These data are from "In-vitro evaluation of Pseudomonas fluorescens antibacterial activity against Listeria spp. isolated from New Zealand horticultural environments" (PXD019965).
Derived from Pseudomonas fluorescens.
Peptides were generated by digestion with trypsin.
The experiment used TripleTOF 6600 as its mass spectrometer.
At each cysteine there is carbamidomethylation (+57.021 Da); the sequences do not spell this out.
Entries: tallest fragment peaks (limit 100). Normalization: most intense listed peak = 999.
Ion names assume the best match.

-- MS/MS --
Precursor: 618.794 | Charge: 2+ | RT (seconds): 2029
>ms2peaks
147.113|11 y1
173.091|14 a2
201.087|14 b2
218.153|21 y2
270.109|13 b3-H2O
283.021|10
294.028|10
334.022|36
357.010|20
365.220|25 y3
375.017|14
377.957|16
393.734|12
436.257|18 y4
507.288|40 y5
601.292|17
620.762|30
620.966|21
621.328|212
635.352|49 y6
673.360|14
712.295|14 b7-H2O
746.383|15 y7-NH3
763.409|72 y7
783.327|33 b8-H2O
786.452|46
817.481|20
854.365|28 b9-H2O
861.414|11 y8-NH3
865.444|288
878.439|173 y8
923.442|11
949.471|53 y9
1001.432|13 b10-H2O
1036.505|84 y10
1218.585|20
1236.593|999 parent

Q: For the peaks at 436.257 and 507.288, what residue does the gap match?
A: The gap equals 71.031 and corresponds to alanine (A), which has a residue mass of 71.037.

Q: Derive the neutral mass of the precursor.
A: 1235.573 Da, obtained as 2 × (m/z − 1.00728).

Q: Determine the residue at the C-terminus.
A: Lysine, K.

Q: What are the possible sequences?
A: EASADQQAAFAK
Confidence in the match: almost certain, 99%

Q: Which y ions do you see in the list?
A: y1, y2, y3, y4, y5, y6, y7, y8, y9 and y10.

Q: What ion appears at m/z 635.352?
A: The ion y6 accounts for m/z 635.352: the last 6 residues (QAAFAK), charge 1+.